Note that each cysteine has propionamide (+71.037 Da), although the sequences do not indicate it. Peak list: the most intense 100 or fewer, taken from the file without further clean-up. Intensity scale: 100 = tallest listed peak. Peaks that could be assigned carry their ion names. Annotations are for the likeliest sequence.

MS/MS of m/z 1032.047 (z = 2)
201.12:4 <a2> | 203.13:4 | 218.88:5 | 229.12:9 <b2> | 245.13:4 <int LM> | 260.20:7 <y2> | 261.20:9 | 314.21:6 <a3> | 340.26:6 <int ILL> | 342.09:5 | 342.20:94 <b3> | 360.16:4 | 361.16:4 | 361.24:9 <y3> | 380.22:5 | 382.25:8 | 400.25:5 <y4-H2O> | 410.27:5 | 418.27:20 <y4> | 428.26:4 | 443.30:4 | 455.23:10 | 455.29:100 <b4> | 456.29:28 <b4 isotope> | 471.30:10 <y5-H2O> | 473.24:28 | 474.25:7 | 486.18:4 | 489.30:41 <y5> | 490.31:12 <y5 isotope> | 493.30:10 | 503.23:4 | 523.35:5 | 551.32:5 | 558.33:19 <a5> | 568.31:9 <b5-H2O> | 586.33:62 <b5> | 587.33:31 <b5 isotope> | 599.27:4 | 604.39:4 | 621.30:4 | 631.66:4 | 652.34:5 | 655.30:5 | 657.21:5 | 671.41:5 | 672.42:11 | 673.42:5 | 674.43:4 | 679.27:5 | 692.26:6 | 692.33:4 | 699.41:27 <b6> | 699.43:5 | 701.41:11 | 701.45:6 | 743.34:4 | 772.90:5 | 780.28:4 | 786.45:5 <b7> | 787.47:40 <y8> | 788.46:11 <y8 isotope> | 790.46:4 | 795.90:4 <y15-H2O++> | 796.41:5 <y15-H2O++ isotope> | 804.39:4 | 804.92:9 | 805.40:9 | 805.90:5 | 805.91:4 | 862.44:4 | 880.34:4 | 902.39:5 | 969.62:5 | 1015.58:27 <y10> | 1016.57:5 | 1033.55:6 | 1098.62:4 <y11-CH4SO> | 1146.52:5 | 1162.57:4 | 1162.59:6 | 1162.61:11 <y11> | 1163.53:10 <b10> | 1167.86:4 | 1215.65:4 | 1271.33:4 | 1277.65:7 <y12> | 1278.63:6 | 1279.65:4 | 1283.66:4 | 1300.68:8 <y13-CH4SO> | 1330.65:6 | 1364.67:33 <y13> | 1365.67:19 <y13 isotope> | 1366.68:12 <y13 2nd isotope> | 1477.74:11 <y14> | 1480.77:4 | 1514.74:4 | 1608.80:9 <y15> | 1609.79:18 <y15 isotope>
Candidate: DILLMLSDM(ox)DINAIAGTLK
Match confidence: near certain
Modifications: oxidation on M9; Share of listed intensity explained: 68%; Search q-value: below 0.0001; Source protein: Active breakpoint cluster region-related protein (ABR, Q12979); Protein positions: 704-722; Taxon: Homo sapiens; Precursor neutral mass: 2062.079 Da

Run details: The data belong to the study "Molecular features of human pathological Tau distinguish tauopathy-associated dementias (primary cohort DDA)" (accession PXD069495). The origin of the sample is Homo sapiens. Experimental condition: material: cerebral cortex; clinical group: chronic traumatic encephalopathy; extract: sarkosyl-insoluble fraction. The protease here was trypsin. Spectra were acquired on timsTOF Pro.